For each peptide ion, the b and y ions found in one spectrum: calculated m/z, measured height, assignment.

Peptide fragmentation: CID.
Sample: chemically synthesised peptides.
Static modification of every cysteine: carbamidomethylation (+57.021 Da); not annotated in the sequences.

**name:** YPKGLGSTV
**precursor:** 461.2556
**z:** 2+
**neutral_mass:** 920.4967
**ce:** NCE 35
219.134 ... 21 = y2
261.123 ... 31 = b2
280.166 ... 1 = b5++
306.166 ... 7 = y3
308.676 ... 2 = b6++
331.198 ... 4 = y7++
352.192 ... 1 = b7++
363.187 ... 2 = y4
379.724 ... 55 = y8++
389.218 ... 9 = b3
402.716 ... 57 = b8++
446.240 ... 8 = b4
476.271 ... 1 = y5
533.293 ... 4 = y6
559.324 ... 9 = b5
616.345 ... 12 = b6
661.388 ... 100 = y7
703.377 ... 27 = b7
758.441 ... 16 = y8
804.425 ... 41 = b8

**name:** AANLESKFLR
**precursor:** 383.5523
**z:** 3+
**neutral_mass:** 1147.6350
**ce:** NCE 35
143.081 ... 11 = b2
175.119 ... 1 = y1
218.139 ... 1 = y3++
257.124 ... 2 = b3
282.187 ... 1 = y4++
288.203 ... 2 = y2
325.703 ... 16 = y5++
357.693 ... 1 = b7++
370.208 ... 1 = b4
390.224 ... 1 = y6++
431.227 ... 1 = b8++
435.271 ... 5 = y3
446.766 ... 12 = y7++
487.769 ... 1 = b9++
499.251 ... 2 = b5
503.788 ... 100 = y8++
539.306 ... 34 = y9++
563.366 ... 1 = y4
586.283 ... 1 = b6
650.398 ... 1 = y5
714.378 ... 1 = b7
779.441 ... 1 = y6
861.446 ... 1 = b8
892.525 ... 1 = y7

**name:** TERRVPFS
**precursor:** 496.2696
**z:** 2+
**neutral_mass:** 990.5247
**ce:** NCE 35
231.098 ... 1 = b2
253.118 ... 2 = y2
272.154 ... 6 = b4++
303.174 ... 1 = y5++
321.688 ... 2 = b5++
350.171 ... 12 = y3
370.214 ... 1 = b6++
381.224 ... 100 = y6++
387.199 ... 2 = b3
443.748 ... 10 = b7++
445.746 ... 2 = y7++
449.239 ... 3 = y4
543.300 ... 2 = b4
605.341 ... 4 = y5
642.368 ... 3 = b5
739.421 ... 1 = b6
761.442 ... 1 = y6
886.489 ... 1 = b7

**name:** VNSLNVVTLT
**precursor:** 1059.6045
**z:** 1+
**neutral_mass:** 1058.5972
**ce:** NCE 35
301.151 ... 1 = b3
334.197 ... 1 = y3
414.235 ... 2 = b4
433.266 ... 1 = y4
528.278 ... 5 = b5
532.334 ... 1 = y5
627.346 ... 14 = b6
646.377 ... 2 = y6
726.414 ... 25 = b7
759.461 ... 1 = y7
827.462 ... 15 = b8
846.493 ... 1 = y8
940.546 ... 100 = b9
960.536 ... 1 = y9

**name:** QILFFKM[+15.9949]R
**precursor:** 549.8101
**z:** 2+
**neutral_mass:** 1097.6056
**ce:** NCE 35
175.119 ... 6 = y1
242.150 ... 22 = b2
299.163 ... 1 = y4++
322.154 ... 16 = y2
355.234 ... 19 = b3
372.697 ... 6 = y5++
389.237 ... 2 = b6++
429.239 ... 51 = y6++
450.249 ... 22 = y3
462.754 ... 2 = b7++
485.781 ... 24 = y7++
502.302 ... 9 = b4
597.318 ... 49 = y4
649.371 ... 6 = b5
744.386 ... 63 = y5
777.466 ... 5 = b6
857.470 ... 100 = y6
924.501 ... 2 = b7
970.554 ... 3 = y7

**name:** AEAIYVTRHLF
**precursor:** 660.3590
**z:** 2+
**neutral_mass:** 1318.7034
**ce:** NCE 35
201.087 ... 4 = b2
272.124 ... 11 = b3
279.170 ... 21 = y2
337.193 ... 1 = y5++
385.208 ... 4 = b4
386.727 ... 1 = y6++
416.229 ... 4 = y3
452.748 ... 2 = b8++
468.259 ... 4 = y7++
521.277 ... 49 = b9++
524.801 ... 6 = y8++
548.271 ... 3 = b5
560.319 ... 42 = y9++
572.330 ... 6 = y4
577.819 ... 100 = b10++
647.340 ... 2 = b6
673.378 ... 15 = y5
748.388 ... 5 = b7
772.446 ... 16 = y6
904.489 ... 12 = b8
935.510 ... 31 = y7
1041.548 ... 27 = b9
1048.594 ... 3 = y8
1119.631 ... 2 = y9
1154.632 ... 3 = b10

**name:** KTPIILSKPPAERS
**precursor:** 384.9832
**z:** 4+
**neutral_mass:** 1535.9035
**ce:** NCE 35
196.100 ... 1 = y3++
220.647 ... 1 = b4++
230.150 ... 1 = b2
262.149 ... 1 = y7+++
262.151 ... 1 = y2
277.189 ... 9 = b5++
280.145 ... 1 = y5++
291.159 ... 1 = y8+++
294.532 ... 1 = b8+++
327.203 ... 1 = b3
328.672 ... 1 = y6++
328.854 ... 28 = y9+++
333.731 ... 9 = b6++
359.234 ... 1 = b10+++
366.549 ... 15 = y10+++
377.247 ... 1 = b7++
391.194 ... 1 = y3
392.719 ... 2 = y7++
404.243 ... 1 = y11+++
425.927 ... 1 = b12+++
436.235 ... 44 = y8++
436.594 ... 44 = y12+++
440.287 ... 31 = b4
441.295 ... 9 = b8++
470.277 ... 1 = y13+++
477.961 ... 1 = b13+++
489.821 ... 1 = b9++
492.777 ... 100 = y9++
538.347 ... 1 = b10++
549.319 ... 6 = y10++
553.371 ... 13 = b5
559.283 ... 1 = y5
573.866 ... 1 = b11++
638.387 ... 1 = b12++
656.336 ... 1 = y6
666.455 ... 1 = b6
753.487 ... 1 = b7
784.431 ... 1 = y7
881.582 ... 1 = b8

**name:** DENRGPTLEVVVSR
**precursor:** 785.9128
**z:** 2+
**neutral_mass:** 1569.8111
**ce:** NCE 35
245.077 ... 2 = b2
262.151 ... 1 = y2
359.120 ... 1 = b3
361.219 ... 2 = y3
401.245 ... 1 = y7++
442.217 ... 1 = b8++
451.769 ... 1 = y8++
460.288 ... 3 = y4
500.295 ... 1 = y9++
506.738 ... 2 = b9++
515.221 ... 8 = b4
528.806 ... 1 = y10++
556.273 ... 2 = b10++
559.356 ... 15 = y5
572.242 ... 2 = b5
605.807 ... 1 = b11++
606.857 ... 5 = y11++
655.341 ... 10 = b12++
663.878 ... 76 = y12++
669.295 ... 3 = b6
688.399 ... 5 = y6
698.857 ... 1 = b13++
728.399 ... 100 = y13++
770.343 ... 4 = b7
801.483 ... 3 = y7
883.427 ... 2 = b8
902.531 ... 1 = y8
999.583 ... 11 = y9
1012.469 ... 13 = b9
1056.605 ... 30 = y10
1111.538 ... 4 = b10
1210.606 ... 6 = b11
1212.706 ... 1 = y11
1309.675 ... 5 = b12
1326.749 ... 1 = y12
1396.707 ... 4 = b13
1455.791 ... 1 = y13

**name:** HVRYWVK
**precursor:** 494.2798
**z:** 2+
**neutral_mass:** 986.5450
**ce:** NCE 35
147.113 ... 13 = y1
237.135 ... 15 = b2
246.181 ... 10 = y2
298.166 ... 2 = y4++
371.693 ... 20 = b5++
376.216 ... 3 = y5++
393.236 ... 9 = b3
421.227 ... 55 = b6++
425.750 ... 9 = y6++
432.261 ... 10 = y3
556.299 ... 6 = b4
595.324 ... 10 = y4
742.378 ... 37 = b5
751.425 ... 34 = y5
841.447 ... 100 = b6
850.493 ... 15 = y6

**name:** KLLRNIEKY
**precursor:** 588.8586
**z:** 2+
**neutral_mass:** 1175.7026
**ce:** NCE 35
182.081 ... 2 = y1
242.186 ... 1 = b2
256.189 ... 1 = b4++
276.655 ... 1 = y4++
310.176 ... 9 = y2
313.211 ... 1 = b5++
355.270 ... 1 = b3
369.753 ... 1 = b6++
434.274 ... 10 = b7++
439.219 ... 2 = y3
468.269 ... 1 = y7++
498.322 ... 100 = b8++
511.371 ... 3 = b4
524.811 ... 9 = y8++
552.303 ... 3 = y4
625.414 ... 1 = b5
666.346 ... 2 = y5
738.498 ... 10 = b6
822.447 ... 3 = y6
867.541 ... 51 = b7
935.531 ... 6 = y7
995.636 ... 3 = b8
1048.615 ... 4 = y8

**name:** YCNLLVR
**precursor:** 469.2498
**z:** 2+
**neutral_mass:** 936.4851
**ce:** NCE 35
175.119 ... 9 = y1
250.681 ... 1 = y4++
274.187 ... 13 = y2
324.101 ... 40 = b2
387.271 ... 26 = y3
387.718 ... 26 = y6++
438.144 ... 6 = b3
500.355 ... 13 = y4
551.228 ... 9 = b4
614.398 ... 100 = y5
664.312 ... 4 = b5
763.381 ... 4 = b6
774.429 ... 13 = y6

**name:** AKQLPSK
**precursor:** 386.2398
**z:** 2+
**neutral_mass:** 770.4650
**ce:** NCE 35
147.113 ... 6 = y1
200.139 ... 30 = b2
221.145 ... 1 = b4++
234.145 ... 2 = y2
313.187 ... 8 = b6++
328.198 ... 11 = b3
331.198 ... 39 = y3
350.721 ... 20 = y6++
441.282 ... 21 = b4
444.282 ... 27 = y4
538.335 ... 3 = b5
572.340 ... 100 = y5
625.367 ... 7 = b6
700.435 ... 1 = y6

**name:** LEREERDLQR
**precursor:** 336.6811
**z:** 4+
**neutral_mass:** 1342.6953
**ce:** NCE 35
152.092 ... 1 = y2++
175.119 ... 1 = y1
200.121 ... 1 = b3++
208.634 ... 1 = y3++
243.134 ... 1 = b2
264.642 ... 1 = b4++
266.148 ... 1 = y4++
303.178 ... 1 = y2
310.154 ... 3 = b7+++
315.830 ... 1 = y7+++
329.164 ... 1 = b5++
344.198 ... 1 = y5++
367.863 ... 24 = y8+++
390.535 ... 1 = b9+++
399.235 ... 1 = b3
410.878 ... 100 = y9+++
416.262 ... 1 = y3
464.728 ... 1 = b7++
473.241 ... 1 = y7++
521.270 ... 1 = b8++
531.289 ... 1 = y4
585.299 ... 1 = b9++
657.320 ... 1 = b5
816.432 ... 1 = y6